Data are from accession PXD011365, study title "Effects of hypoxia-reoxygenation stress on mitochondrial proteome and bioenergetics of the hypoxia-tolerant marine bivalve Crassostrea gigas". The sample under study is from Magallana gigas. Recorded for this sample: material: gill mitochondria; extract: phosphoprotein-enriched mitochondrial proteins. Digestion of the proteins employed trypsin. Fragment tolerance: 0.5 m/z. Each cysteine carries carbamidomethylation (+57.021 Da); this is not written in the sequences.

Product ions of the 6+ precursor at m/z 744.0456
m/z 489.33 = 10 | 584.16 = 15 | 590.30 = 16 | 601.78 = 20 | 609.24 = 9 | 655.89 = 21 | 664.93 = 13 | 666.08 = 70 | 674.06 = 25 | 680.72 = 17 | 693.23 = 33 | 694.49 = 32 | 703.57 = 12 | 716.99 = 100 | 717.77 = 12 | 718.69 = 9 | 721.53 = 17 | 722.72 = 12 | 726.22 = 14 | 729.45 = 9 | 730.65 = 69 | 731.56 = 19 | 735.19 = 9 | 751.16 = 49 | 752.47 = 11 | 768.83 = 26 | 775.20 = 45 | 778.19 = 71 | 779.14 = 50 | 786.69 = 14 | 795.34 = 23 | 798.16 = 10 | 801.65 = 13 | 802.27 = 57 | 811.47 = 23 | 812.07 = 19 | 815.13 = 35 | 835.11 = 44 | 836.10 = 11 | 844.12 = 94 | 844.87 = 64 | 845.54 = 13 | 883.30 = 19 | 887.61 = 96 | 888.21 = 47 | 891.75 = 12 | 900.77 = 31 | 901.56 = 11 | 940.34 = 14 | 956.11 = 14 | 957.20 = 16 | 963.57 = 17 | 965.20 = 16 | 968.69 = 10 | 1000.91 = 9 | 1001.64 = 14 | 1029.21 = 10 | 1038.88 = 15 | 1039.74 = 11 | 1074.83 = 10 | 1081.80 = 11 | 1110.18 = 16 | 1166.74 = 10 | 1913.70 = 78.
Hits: {"HEAFESDLAAHQDRVEQIAAIAQELNLLEYHDVLTVNTR": "90%"}
Modified residues: none
Monoisotopic mass: 4458.2204 Da
Mass error: +2.1 ppm
Matched intensity: 46%
Measured neutral mass: 4458.230 Da
Residues the ladder does not order: H1-D13, R14-A19, N26-L27, Y30-D32, V36-R39
Matched peaks:
489.33 → y4
590.30 → y5
609.24 → y10^2
674.06 → y11^2
703.57 → y6
716.99 → b19^3
726.22 → b13^2
730.65 → y12^2
778.19 → b21^3
795.34 → y21^3 or b14-18^2
798.16 → b7-18
802.27 → y7
844.12 → y14^2
844.87 → b23^3 or b15-18^2
887.61 → b24^3
900.77 → y15^2
965.20 → y16^2
1000.91 → b27^3
1029.21 → y17^2
1038.88 → b28^3 or b18^2
1074.83 → b19^2
1081.80 → b29^3
1110.18 → b20^2
1166.74 → b21^2